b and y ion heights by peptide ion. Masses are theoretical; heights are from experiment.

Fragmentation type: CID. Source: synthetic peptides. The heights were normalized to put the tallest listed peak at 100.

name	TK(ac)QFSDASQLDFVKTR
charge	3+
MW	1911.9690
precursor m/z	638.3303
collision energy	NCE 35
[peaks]
272.160 : 12 <b2> | 276.167 : 2 <y2>
325.703 : 2 <y5++> | 383.216 : 1 <y6++>
400.219 : 6 <b3> | 404.262 : 2 <y3>
439.758 : 1 <y7++> | 503.330 : 2 <y4>
518.241 : 1 <b9++> | 547.287 : 6 <b4>
574.783 : 2 <b10++> | 582.822 : 7 <y10++>
632.296 : 5 <b11++> | 650.398 : 3 <y5>
683.852 : 14 <y12++> | 749.346 : 2 <b6>
757.386 : 42 <y13++> | 765.425 : 4 <y6>
819.412 : 1 <b14++> | 820.384 : 2 <b7>
821.415 : 100 <y14++> | 878.509 : 2 <y7>
906.468 : 3 <y15++>

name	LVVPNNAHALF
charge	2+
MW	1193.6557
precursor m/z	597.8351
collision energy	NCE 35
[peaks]
213.160 : 18 <b2> | 312.228 : 18 <b3>
409.281 : 4 <b4> | 442.225 : 28 <y8++>
458.754 : 4 <b9++> | 487.266 : 1 <y4>
491.759 : 56 <y9++> | 515.296 : 15 <b10++>
541.293 : 1 <y10++> | 558.303 : 1 <y5>
786.389 : 2 <y7> | 845.463 : 2 <b8>
883.442 : 100 <y8> | 916.500 : 2 <b9>
982.510 : 20 <y9> | 1029.584 : 2 <b10>

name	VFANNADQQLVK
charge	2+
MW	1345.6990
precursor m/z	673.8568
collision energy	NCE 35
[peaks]
246.181 : 15 <y2> | 247.144 : 27 <b2>
318.181 : 13 <b3> | 359.265 : 16 <y3>
401.227 : 2 <y7++> | 432.224 : 13 <b4>
458.248 : 4 <y8++> | 487.324 : 25 <y4>
515.270 : 29 <y9++> | 546.267 : 15 <b5>
550.788 : 100 <y10++> | 615.382 : 33 <y5>
617.304 : 22 <b6> | 624.323 : 50 <y11++>
730.409 : 65 <y6> | 732.331 : 15 <b7>
801.446 : 59 <y7> | 860.390 : 7 <b8>
915.489 : 44 <y8> | 988.448 : 11 <b9>
1029.532 : 47 <y9> | 1100.569 : 70 <y10>
1101.532 : 53 <b10> | 1200.601 : 44 <b11>
1247.638 : 2 <y11>

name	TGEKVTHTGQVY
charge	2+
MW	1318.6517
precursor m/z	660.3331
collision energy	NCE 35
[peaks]
281.150 : 5 <y2> | 288.119 : 1 <b3>
416.214 : 2 <b4> | 427.722 : 1 <b8++>
456.233 : 1 <b9++> | 515.282 : 5 <b5>
516.777 : 2 <y9++> | 520.262 : 21 <b10++>
567.277 : 2 <y5> | 569.796 : 100 <b11++>
581.299 : 2 <y10++> | 609.809 : 1 <y11++>
616.330 : 4 <b6> | 704.336 : 4 <y6>
753.389 : 9 <b7> | 805.384 : 6 <y7>
854.437 : 5 <b8> | 904.452 : 4 <y8>
911.458 : 2 <b9> | 1032.547 : 2 <y9>
1039.517 : 4 <b10>

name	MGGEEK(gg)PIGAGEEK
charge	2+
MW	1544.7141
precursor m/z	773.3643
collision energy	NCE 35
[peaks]
276.155 : 4 <y2> | 375.133 : 3 <b4>
462.219 : 11 <y4> | 504.176 : 4 <b5>
521.780 : 4 <y9++> | 533.257 : 5 <y5>
586.301 : 2 <y10++> | 590.278 : 37 <y6>
650.823 : 2 <y11++> | 679.333 : 11 <y12++>
700.312 : 1 <b13++> | 703.362 : 3 <y7>
707.844 : 11 <y13++> | 746.314 : 52 <b6>
800.415 : 100 <y8> | 956.451 : 21 <b8>
1013.472 : 3 <b9> | 1042.553 : 16 <y9>
1084.509 : 9 <b10> | 1141.531 : 1 <b11>
1171.595 : 8 <y10> | 1270.573 : 5 <b12>
1399.616 : 3 <b13>

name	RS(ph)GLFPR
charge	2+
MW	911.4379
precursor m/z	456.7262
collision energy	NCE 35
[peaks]
175.119 : 19 <y1> | 266.666 : 2 <y4++>
272.172 : 100 <y2> | 295.176 : 3 <y5++>
324.107 : 37 <b2> | 369.670 : 2 <b6++>
378.676 : 3 <y6++> | 381.128 : 1 <b3>
419.240 : 47 <y3> | 494.212 : 32 <b4>
532.324 : 5 <y4> | 589.346 : 50 <y5>
641.281 : 81 <b5> | 738.333 : 17 <b6>
756.344 : 12 <y6>

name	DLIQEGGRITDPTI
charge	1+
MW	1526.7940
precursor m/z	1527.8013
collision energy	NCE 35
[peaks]
869.448 : 1 <b8> | 929.505 : 2 <y9>
1083.579 : 12 <b10> | 1198.606 : 100 <b11>
1412.774 : 7 <y13>

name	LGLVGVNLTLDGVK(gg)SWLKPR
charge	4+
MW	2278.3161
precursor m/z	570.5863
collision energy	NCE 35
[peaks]
171.113 : 1 <b2> | 284.197 : 12 <b3>
383.265 : 10 <b4> | 393.735 : 1 <y6++>
395.568 : 4 <y9+++> | 440.287 : 3 <b5>
471.605 : 7 <y11+++> | 505.288 : 5 <y12+++>
513.351 : 1 <y4> | 514.804 : 5 <y7++>
539.355 : 7 <b6> | 542.982 : 5 <y13+++>
580.997 : 10 <y14+++> | 592.849 : 9 <y9++>
614.019 : 12 <y15+++> | 633.027 : 100 <y16+++>
650.362 : 33 <y10++> | 653.398 : 4 <b7>
666.049 : 89 <y17+++> | 703.744 : 32 <y18+++>
706.904 : 19 <y11++> | 722.751 : 31 <y19+++>
757.428 : 23 <y12++> | 766.482 : 2 <b8>
813.970 : 9 <y13++> | 867.530 : 2 <b9>
870.991 : 10 <y14++> | 920.526 : 2 <y15++>
940.536 : 1 <b17++> | 949.036 : 11 <y16++>
998.571 : 2 <y17++>

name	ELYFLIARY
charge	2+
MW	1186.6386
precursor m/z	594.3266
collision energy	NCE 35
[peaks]
182.081 : 23 <y1> | 243.134 : 11 <b2>
261.655 : 2 <y4++> | 338.182 : 30 <y2>
391.732 : 5 <y6++> | 406.197 : 8 <b3>
409.219 : 84 <y3> | 473.263 : 17 <y7++>
503.790 : 100 <b8++> | 522.303 : 74 <y4>
553.266 : 10 <b4> | 635.388 : 38 <y5>
666.350 : 13 <b5> | 779.434 : 14 <b6>
782.456 : 23 <y6> | 850.471 : 12 <b7>
945.519 : 19 <y7> | 1006.572 : 52 <b8>

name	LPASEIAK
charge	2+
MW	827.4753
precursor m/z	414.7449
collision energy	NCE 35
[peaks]
211.144 : 6 <b2> | 331.234 : 1 <y3>
358.203 : 100 <y7++> | 547.309 : 3 <y5>
618.346 : 22 <y6> | 715.398 : 13 <y7>

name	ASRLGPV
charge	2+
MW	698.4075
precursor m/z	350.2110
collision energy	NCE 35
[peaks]
118.086 : 2 <y1> | 159.076 : 9 <b2>
215.139 : 73 <y2> | 243.145 : 1 <b5++>
271.176 : 1 <y5++> | 272.160 : 29 <y3>
291.672 : 100 <b6++> | 315.178 : 38 <b3>
385.245 : 23 <y4> | 428.262 : 30 <b4>
485.283 : 80 <b5> | 541.346 : 30 <y5>
582.336 : 5 <b6> | 628.378 : 16 <y6>

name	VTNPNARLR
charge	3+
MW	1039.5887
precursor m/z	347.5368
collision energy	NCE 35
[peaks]
201.123 : 13 <b2> | 315.166 : 2 <b3>
363.722 : 21 <y6++> | 420.744 : 100 <y7++>
471.267 : 63 <y8++>

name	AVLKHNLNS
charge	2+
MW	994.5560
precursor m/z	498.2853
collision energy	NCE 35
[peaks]
171.113 : 21 <b2> | 220.093 : 25 <y2>
284.197 : 8 <b3> | 332.200 : 7 <b6++>
333.177 : 3 <y3> | 356.690 : 3 <y6++>
388.742 : 23 <b7++> | 412.292 : 3 <b4>
413.233 : 100 <y7++> | 445.764 : 53 <b8++>
447.220 : 3 <y4> | 462.767 : 19 <y8++>
549.351 : 4 <b5> | 584.279 : 17 <y5>
663.394 : 14 <b6> | 712.374 : 28 <y6>
776.478 : 67 <b7> | 825.458 : 41 <y7>

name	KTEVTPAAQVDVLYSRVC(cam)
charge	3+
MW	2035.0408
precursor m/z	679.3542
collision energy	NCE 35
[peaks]
278.117 : 3 <y2> | 434.218 : 4 <y3>
458.261 : 1 <b4> | 521.250 : 4 <y4>
559.309 : 2 <b5> | 570.798 : 2 <b11++>
620.333 : 5 <b12++> | 684.313 : 2 <y5>
758.406 : 4 <b14++> | 797.397 : 4 <y6>
798.436 : 2 <b8> | 801.922 : 4 <b15++>
879.973 : 27 <b16++> | 929.507 : 100 <b17++>